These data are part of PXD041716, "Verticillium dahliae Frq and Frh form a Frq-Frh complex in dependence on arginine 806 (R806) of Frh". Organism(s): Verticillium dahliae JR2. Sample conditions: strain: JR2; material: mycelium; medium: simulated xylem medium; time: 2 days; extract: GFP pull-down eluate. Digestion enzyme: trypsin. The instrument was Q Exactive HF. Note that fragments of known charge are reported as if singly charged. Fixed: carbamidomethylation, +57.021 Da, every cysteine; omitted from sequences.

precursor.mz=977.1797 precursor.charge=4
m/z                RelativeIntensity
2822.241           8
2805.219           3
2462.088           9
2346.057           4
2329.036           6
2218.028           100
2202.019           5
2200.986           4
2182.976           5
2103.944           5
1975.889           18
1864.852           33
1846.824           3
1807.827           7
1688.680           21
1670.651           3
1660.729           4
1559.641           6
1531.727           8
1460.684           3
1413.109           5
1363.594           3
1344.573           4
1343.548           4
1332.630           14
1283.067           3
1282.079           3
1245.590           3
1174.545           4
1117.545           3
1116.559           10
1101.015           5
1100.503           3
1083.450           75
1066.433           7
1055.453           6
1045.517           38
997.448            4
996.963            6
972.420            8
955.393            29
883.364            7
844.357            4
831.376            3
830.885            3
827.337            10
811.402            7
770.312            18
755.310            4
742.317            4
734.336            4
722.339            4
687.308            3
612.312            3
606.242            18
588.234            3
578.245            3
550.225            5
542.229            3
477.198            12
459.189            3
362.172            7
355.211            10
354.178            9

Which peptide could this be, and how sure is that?
[Acetyl]-SAPHDGYGQQPYTDEPQQGFEAQSEAPHAQAADHAK (99%)

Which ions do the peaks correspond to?
354.178 is QQP internal, 355.211 is y_3, 362.172 is y_7-NH3^2+, 477.198 is PYTD internal, 542.229 is b_10^2+, 550.225 is b_5, 606.242 is PYTDE internal, 612.312 is y_6, 687.308 is PQQGFE internal, 722.339 is y_14-NH3^2+, 742.317 is a_7, 770.312 is b_7, 811.402 is y_8, 827.337 is b_8, 830.885 is y_16^2+, 955.393 is b_9, 996.963 is y_19^2+, 1045.517 is y_10, 1055.453 is a_10, 1066.433 is b_10-NH3, 1083.450 is b_10, 1100.503 is y_30^3+, 1101.015 is y_21-NH3^2+, 1116.559 is y_11, 1245.590 is y_12, 1282.079 is y_24^2+, 1332.630 is y_13, 1343.548 is b_12, 1363.594 is y_25^2+, 1460.684 is y_14, 1531.727 is y_15, 1559.641 is b_14, 1670.651 is b_15-H2O, 1688.680 is b_15, 1807.827 is y_17, 1846.824 is y_18-H2O, 1864.852 is y_18, 1975.889 is y_19-NH3, 2103.944 is y_20-NH3, 2200.986 is y_21-NH3, 2218.028 is y_21, 2329.036 is y_22-H2O, 2462.088 is y_23, 2805.219 is y_26-H2O

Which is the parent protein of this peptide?
Protein transport protein SEC24 (BJF96_g10004, A0A2J8DY81), residues 2 to 37.

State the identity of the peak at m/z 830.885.
The peak at m/z 830.885 belongs to y_16^2+, i.e. the last 16 residues (EAQSEAPHAQAADHAK), charge 2+.

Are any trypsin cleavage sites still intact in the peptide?
The peptide contains none.